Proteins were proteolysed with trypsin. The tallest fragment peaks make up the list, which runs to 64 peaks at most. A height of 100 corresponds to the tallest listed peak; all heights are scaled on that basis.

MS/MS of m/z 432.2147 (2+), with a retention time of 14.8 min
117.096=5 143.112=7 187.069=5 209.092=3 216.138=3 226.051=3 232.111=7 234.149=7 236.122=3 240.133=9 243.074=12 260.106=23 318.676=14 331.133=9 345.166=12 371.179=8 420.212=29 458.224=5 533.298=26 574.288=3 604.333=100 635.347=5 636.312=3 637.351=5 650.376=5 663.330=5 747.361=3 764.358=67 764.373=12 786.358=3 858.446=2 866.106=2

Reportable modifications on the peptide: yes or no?
Yes. To be listed: carbamidomethylation on C2.

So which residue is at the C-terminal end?
Lysine (K).

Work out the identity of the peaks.
234.149 → y_2 +SK
420.212 → y_4 +GE
533.298 → y_5 +L
604.333 → y_6 +A
764.358 → y_7 +C[Carbamidomethyl]
260.106 → b_2 +VC[Carbamidomethyl]
331.133 → b_3 +A
216.138 → y_2-H2O
345.166 → y_3-H2O
747.361 → y_7-NH3
232.111 → a_2
187.069 → GE internal

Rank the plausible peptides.
1) VC[Carbamidomethyl]ALGESK | 99%